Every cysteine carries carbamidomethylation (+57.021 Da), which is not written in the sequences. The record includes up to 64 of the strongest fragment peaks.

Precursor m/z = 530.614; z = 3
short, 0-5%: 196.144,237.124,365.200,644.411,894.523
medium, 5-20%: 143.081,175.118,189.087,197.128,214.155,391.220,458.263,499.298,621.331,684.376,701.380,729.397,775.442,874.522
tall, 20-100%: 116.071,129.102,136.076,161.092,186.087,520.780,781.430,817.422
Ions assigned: 175.118 (y1), 499.298 (y4), 684.376 (y6), 781.430 (y7), 391.220 (y7²⁺), 894.523 (y8), 701.380 (y12²⁺), 189.087 (b2), 161.092 (a2), 186.087 (internal-GQ), 458.263 (internal-TDKL), 136.076 (immonium Y)
What it could be: {"STYTDKLPGQINPR": 0.90}
Calculated monoisotopic mass: 1588.8209 Da | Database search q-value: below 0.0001 | Taxon: Pseudomonas putida | Precursor neutral mass: 1588.820 Da | Stretches of unproven order: S1-T2, Y3-K6, G9-Q10, I11-P13

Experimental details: The sample originates from Pseudomonas putida KT2440. The sample: strain: PaW85 (KT2440 isogenic); material: whole cells; genotype: truA deletion; medium: M9 glucose + casamino acids; time: mid-log phase. The digesting enzyme was trypsin. Measured on LTQ Orbitrap XL.